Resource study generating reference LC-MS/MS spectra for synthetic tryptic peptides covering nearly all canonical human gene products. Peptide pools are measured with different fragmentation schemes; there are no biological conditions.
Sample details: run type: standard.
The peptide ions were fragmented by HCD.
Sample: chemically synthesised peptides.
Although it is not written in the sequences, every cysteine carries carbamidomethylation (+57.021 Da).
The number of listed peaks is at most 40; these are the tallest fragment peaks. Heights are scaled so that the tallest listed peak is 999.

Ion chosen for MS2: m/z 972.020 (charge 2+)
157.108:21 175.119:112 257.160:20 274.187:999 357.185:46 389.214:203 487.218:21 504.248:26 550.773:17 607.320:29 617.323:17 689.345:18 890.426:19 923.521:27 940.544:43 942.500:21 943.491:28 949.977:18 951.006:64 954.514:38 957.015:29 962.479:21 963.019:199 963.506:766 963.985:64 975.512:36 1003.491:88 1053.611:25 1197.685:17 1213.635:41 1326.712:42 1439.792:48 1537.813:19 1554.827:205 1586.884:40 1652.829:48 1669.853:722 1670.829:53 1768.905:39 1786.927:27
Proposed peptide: RAEFGQGGSLPILLDDVR, confident, 99%
PTMs: none
Molecular formula: C85H139N25O27
Intensity explained: 90%
Bond coverage: 14 of 17
Measured neutral mass: 1942.025 Da
Marked peaks:
157.108 → y1-18
175.119 → y1
257.160 → y2-17
274.187 → y2
357.185 → b3
389.214 → y3
487.218 → y4-17
504.248 → b4
550.773 → b11^2
607.320 → b12^2
617.323 → y5
689.345 → b6
923.521 → y8-17
940.544 → y8
963.019 → parent-18^2
963.506 → parent-17^2
1003.491 → b10
1053.611 → y9
1197.685 → y11
1213.635 → b12
1326.712 → b13
1439.792 → b14
1537.813 → b15-17
1554.827 → b15
1652.829 → b16-17
1669.853 → b16
1768.905 → b17
1786.927 → y17